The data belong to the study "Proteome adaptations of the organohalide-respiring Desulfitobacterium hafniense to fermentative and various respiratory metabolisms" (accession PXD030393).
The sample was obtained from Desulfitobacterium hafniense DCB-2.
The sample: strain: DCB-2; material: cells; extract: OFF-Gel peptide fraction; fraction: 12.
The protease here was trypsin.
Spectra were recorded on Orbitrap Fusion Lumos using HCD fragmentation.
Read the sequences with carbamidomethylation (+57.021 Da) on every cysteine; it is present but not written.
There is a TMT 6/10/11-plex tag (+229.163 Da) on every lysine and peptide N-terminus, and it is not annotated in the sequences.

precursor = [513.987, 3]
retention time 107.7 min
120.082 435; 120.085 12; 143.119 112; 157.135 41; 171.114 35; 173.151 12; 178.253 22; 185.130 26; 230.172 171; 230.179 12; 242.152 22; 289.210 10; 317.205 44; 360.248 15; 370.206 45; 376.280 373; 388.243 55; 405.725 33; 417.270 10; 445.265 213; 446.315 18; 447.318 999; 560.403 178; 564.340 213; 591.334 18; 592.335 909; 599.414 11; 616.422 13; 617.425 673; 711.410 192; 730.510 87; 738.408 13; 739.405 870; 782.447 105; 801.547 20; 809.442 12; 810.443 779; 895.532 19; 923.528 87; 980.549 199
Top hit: SAGFFALGIAK
Estimated confidence: 99%
Could also be: none
Backbone bonds with an ion: 10 of 10; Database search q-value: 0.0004; From protein: 2-succinyl-5-enolpyruvyl-6-hydroxy-3-cyclohexene-1-carboxylate synthase (menD, B8FTY8); Position in protein: 50-60; Species: Desulfitobacterium hafniense; Measured neutral mass: 1538.939 Da
Labelled peaks:
imm(F): 120.082
internal LG-CO: 143.119
internal AL-CO: 157.135
internal LG: 171.114
internal AL: 185.130
intact tag: 230.172
internal ALG: 242.152
a1: 289.210
b1: 317.205
a2: 360.248
y1: 376.280
b2: 388.243
a3: 417.270
b3: 445.265
y2: 447.318
y3: 560.403
a4: 564.340
b4: 592.335
y4-H2O: 599.414
y4: 617.425
a5: 711.410
y5: 730.510
b5: 739.405
a6: 782.447
y6: 801.547
b6: 810.443
a7: 895.532
b7: 923.528
b8: 980.549